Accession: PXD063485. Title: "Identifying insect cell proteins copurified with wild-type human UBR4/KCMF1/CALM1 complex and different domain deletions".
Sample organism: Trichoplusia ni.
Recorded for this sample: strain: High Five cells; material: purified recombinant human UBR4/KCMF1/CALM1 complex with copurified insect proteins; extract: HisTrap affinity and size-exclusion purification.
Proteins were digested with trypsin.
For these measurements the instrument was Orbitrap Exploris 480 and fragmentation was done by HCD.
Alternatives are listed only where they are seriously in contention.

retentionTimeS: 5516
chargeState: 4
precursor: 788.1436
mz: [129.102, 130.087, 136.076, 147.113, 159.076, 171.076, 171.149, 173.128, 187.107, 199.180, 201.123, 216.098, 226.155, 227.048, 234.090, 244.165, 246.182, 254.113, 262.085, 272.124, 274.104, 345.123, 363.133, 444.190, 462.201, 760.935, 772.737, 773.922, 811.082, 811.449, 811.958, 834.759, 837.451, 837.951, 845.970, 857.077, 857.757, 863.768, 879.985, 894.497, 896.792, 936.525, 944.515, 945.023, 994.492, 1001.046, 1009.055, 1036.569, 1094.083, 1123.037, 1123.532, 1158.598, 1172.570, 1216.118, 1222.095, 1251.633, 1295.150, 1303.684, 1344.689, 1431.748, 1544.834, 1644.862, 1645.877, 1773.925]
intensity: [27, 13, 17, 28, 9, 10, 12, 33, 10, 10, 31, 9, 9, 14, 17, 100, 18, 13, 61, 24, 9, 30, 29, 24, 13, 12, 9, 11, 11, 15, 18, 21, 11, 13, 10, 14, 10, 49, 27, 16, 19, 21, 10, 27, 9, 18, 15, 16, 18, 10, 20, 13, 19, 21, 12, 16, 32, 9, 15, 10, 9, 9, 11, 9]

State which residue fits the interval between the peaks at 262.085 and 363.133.
They sit 101.048 apart, and that matches threonine (T) (residue mass 101.048).

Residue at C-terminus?
Lysine, i.e. K.

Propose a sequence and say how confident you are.
TC[Carbamidomethyl]TVVSADEDAELHTFTPLRFNTQAVVK
How sure: 99%

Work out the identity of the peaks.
[(147.11, "y1"), (246.18, "y2"), (173.13, "y3(2+)"), (760.94, "y13(2+)"), (811.45, "y14(2+)"), (879.99, "y15(2+)"), (936.53, "y16(2+)"), (1001.05, "y17(2+)"), (1036.57, "y18(2+)"), (1094.08, "y19(2+)"), (1158.60, "y20(2+)"), (772.74, "y20(3+)"), (1216.12, "y21(2+)"), (811.08, "y21(3+)"), (1251.63, "y22(2+)"), (834.76, "y22(3+)"), (1295.15, "y23(2+)"), (863.77, "y23(3+)"), (1344.69, "y24(2+)"), (896.79, "y24(3+)"), (262.09, "b2"), (363.13, "b3"), (462.20, "b4"), (129.10, "y1-H2O"), (130.09, "y1-NH3"), (345.12, "b3-H2O"), (444.19, "b4-H2O"), (234.09, "a2"), (159.08, "SA internal"), (187.11, "VS internal"), (201.12, "TV internal"), (216.10, "NT internal"), (274.10, "SAD internal"), (811.96, "y14(2+) M+1")]

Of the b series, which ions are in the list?
b2, b3 and b4.

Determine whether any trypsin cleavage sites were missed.
Missed after R20; count 1.